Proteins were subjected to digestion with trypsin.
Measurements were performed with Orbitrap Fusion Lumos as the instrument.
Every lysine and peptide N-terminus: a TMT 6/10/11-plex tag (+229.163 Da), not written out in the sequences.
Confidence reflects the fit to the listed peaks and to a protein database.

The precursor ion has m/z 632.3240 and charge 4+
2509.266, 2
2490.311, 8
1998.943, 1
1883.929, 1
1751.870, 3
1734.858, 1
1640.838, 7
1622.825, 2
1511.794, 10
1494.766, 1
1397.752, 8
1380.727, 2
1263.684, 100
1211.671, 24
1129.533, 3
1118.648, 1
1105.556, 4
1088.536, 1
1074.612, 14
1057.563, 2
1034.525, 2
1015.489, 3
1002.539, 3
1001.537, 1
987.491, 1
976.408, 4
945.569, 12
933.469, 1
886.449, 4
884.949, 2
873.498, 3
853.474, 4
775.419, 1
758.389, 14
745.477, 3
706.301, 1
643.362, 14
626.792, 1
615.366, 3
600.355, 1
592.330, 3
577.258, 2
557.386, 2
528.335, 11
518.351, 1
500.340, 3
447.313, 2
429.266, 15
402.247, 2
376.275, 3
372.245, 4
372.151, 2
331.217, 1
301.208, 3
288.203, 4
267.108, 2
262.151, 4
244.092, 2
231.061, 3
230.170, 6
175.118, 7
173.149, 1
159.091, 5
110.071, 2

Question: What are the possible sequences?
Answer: AAGVDDQENWHEGKENIR (0.99)

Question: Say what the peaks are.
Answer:
mz,ion
110.071,immonium H
159.091,immonium W
175.118,y1
230.170,tag ion
231.061,int DD
244.092,int DQ
267.108,int HE
288.203,y2
301.208,b1
372.151,int QEN
372.245,b2
402.247,y3
429.266,b3
500.340,a4
528.335,b4
615.366,a5
643.362,b5
758.389,b6
884.949,y12++
886.449,b7
945.569,y6
987.491,a8
1015.489,b8
1074.612,y7
1129.533,b9
1211.671,y8
1380.727,y9-NH3
1397.752,y9
1494.766,y10-NH3
1511.794,y10
1622.825,y11-H2O
1640.838,y11
1751.870,y12-NH3
1883.929,y13
1998.943,y14

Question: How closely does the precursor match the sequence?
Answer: Calc. m/z 632.3239, error +0.2 ppm.